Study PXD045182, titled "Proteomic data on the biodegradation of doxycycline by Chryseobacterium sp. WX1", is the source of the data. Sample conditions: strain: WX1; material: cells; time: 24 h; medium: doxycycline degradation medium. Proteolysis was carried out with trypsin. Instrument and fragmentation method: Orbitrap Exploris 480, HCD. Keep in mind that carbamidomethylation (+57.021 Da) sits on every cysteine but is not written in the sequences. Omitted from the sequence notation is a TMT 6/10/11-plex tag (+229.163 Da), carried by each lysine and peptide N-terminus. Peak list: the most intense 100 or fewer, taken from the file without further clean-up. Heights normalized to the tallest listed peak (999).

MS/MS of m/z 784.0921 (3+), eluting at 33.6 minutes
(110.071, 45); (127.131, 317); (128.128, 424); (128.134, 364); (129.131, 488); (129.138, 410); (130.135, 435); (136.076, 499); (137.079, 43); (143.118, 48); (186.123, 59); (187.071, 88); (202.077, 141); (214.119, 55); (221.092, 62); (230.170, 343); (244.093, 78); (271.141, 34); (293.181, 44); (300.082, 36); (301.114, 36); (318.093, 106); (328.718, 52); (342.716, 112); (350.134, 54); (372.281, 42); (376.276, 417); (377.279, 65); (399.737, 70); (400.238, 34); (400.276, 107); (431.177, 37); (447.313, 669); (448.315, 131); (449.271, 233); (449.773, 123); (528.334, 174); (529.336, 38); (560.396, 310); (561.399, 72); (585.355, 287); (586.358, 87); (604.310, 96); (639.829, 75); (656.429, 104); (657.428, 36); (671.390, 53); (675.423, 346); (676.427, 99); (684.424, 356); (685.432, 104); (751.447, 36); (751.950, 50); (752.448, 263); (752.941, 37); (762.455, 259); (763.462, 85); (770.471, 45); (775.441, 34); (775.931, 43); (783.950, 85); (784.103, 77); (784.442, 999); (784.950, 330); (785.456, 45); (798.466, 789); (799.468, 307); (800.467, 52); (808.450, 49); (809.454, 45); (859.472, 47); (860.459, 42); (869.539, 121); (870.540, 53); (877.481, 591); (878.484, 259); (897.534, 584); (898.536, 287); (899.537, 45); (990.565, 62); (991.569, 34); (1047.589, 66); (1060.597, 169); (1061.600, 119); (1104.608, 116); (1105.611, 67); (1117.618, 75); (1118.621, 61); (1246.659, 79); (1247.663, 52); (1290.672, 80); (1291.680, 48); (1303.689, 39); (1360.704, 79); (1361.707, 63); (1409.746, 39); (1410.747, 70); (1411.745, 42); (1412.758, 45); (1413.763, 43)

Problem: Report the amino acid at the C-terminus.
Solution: The residue is lysine (K).

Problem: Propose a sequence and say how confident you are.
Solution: GIQGVNVYGEGGLN[+0.9840]SDIAK (prob. 0.99)

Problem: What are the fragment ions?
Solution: reporter at 127.13, reporter at 128.13, reporter at 128.13, reporter at 129.13, reporter at 129.14, reporter at 130.14, immonium Y at 136.08, immonium Y M+1 at 137.08, internal VN-CO at 186.12, internal GE at 187.07, internal VN at 214.12, internal YG at 221.09, tag ion at 230.17, internal GEG at 244.09, internal GVN at 271.14, internal N[+0.9840]SD-H2O at 300.08, internal GEGG at 301.11, internal N[+0.9840]SD at 318.09, internal YGE at 350.13, a2 at 372.28, y1 at 376.28, y1 M+1 at 377.28, b2 at 400.28, internal LN[+0.9840]SD at 431.18, y2 at 447.31, y2 M+1 at 448.32, b3 at 528.33, b3 M+1 at 529.34, y3 at 560.40, y3 M+1 at 561.40, b4 at 585.36, b4 M+1 at 586.36, a5 at 656.43, a5 M+1 at 657.43, y4 at 675.42, y4 M+1 at 676.43, b5 at 684.42, b5 M+1 at 685.43, y5 at 762.46, y5 M+1 at 763.46, a6 at 770.47, b6 at 798.47, b6 M+1 at 799.47, b6 M+2 at 800.47, y6-H2O at 859.47, y6-NH3 at 860.46, a7 at 869.54, a7 M+1 at 870.54, y6 at 877.48, y6 M+1 at 878.48, b7 at 897.53, b7 M+1 at 898.54, b7 M+2 at 899.54, y7 at 990.57, y7 M+1 at 991.57, y8 at 1047.59, b8 at 1060.60, b8 M+1 at 1061.60, y9 at 1104.61, y9 M+1 at 1105.61, b9 at 1117.62, b9 M+1 at 1118.62, b10 at 1246.66, b10 M+1 at 1247.66, y11 at 1290.67, y11 M+1 at 1291.68, b11 at 1303.69, b12 at 1360.70, b12 M+1 at 1361.71

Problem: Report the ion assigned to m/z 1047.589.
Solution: Assignment for m/z 1047.589: y8, i.e. the last 8 residues (GLNSDIAK), charge 1+.

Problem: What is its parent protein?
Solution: TlpA family protein disulfide reductase (EU348_02095, A0A411DI17, Chryseobacterium indologenes), residues 414 to 432.